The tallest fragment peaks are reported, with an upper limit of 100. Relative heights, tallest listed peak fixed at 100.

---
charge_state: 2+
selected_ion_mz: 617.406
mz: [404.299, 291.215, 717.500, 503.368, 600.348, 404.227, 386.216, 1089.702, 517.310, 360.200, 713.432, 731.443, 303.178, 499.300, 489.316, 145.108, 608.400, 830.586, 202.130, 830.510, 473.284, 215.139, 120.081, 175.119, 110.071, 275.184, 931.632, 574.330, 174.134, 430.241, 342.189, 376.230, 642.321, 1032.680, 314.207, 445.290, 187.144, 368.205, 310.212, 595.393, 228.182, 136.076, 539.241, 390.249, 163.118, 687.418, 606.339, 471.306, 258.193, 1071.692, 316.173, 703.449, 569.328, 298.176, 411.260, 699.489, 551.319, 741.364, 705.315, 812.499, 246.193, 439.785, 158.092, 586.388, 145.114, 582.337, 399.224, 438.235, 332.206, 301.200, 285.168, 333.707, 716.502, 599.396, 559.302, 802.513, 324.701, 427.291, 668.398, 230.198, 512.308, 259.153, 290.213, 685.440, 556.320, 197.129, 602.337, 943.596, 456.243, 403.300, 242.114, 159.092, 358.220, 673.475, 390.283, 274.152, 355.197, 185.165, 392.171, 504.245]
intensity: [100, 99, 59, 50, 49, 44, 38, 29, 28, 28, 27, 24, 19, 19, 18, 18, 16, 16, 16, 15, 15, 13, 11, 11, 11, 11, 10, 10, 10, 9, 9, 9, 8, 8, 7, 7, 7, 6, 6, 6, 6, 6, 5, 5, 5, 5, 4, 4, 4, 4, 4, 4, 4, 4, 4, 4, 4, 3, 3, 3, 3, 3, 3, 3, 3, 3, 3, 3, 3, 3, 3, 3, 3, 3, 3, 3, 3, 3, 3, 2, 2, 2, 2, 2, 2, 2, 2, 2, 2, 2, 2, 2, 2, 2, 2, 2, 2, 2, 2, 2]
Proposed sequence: (itraq4)-GTTITLVLK(itraq4)
Probability: 0.99
Close rivals: -
Calculated monoisotopic mass: 1232.7948 Da | Cleavages seen: 7 of 8 | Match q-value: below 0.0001 | From protein: Endoplasmin (Hsp90b1, P08113) | Position in protein: 244-252
Assignments:
| m/z | ion |
|---|---|
| 291.215 | y1 |
| 404.299 | y2 |
| 503.368 | y3 |
| 717.500 | y5 |
| 830.586 | y6 |
| 931.632 | y7 |
| 1032.680 | y8 |
| 202.130 | b1 |
| 303.178 | b2 |
| 404.227 | b3 |
| 517.310 | b4 |
| 731.443 | b6 |
| 830.510 | b7 |
| 943.596 | b8 |
| 699.489 | y5-H2O |
| 285.168 | b2-H2O |
| 386.216 | b3-H2O |
| 499.300 | b4-H2O |
| 600.348 | b5-H2O |
| 713.432 | b6-H2O |
| 812.499 | b7-H2O |
| 174.134 | a1 |
| 275.184 | a2 |
| 376.230 | a3 |
| 489.316 | a4 |
| 703.449 | a6 |
| 802.513 | a7 |
| 608.400 | prec-H2O++ |
| 187.144 | int(TI-CO) |
| 197.129 | int(TI-H2O) |
| 215.139 | int(TI) |
| 314.207 | int(TLV) |
| 427.291 | int(ITLV) |
| 145.108 | tag ion |

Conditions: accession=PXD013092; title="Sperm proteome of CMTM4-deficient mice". Organism(s): Mus musculus. Sample conditions: material: sperm; itraq mix: Cmtm4 knockout and wild type. For digestion, trypsin was used. Measured on Q Exactive.